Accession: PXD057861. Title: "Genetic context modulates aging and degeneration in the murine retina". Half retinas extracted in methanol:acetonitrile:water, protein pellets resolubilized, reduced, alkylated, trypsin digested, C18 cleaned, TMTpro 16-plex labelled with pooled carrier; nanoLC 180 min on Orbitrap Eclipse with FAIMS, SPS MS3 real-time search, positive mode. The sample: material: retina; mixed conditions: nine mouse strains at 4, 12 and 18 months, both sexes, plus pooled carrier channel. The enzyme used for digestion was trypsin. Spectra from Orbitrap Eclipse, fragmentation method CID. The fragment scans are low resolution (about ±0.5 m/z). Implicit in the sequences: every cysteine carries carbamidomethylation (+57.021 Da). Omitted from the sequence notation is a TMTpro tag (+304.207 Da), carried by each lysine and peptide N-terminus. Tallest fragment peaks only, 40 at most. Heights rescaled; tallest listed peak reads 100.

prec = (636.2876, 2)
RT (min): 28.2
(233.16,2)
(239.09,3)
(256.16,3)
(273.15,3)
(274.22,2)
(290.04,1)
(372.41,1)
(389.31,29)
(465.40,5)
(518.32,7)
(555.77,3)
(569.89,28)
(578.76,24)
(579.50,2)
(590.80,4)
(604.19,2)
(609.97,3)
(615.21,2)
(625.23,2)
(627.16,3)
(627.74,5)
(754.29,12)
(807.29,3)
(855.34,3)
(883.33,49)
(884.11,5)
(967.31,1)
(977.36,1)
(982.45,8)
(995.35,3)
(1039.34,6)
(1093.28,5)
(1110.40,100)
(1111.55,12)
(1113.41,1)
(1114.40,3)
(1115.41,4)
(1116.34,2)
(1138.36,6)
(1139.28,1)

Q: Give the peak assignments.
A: 389.31 is y3 +VRD, 518.32 is y4 +E, 807.29 is y6 +CE, 465.40 is b1 +C, 625.23 is b2 +C, 754.29 is b3 +E, 883.33 is b4 +E, 982.45 is b5 +V, 1138.36 is b6 +R, 569.89 is b6++, 273.15 is y2-NH3, 855.34 is a4, 1139.28 is b6 iso1

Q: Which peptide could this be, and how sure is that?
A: CCEEVRD
Certainty: confident

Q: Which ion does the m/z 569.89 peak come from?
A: The ion b6++ accounts for m/z 569.89: the first 6 residues (CCEEVR), charge 2+.

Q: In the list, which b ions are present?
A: b1, b2, b3, b4, b5 and b6.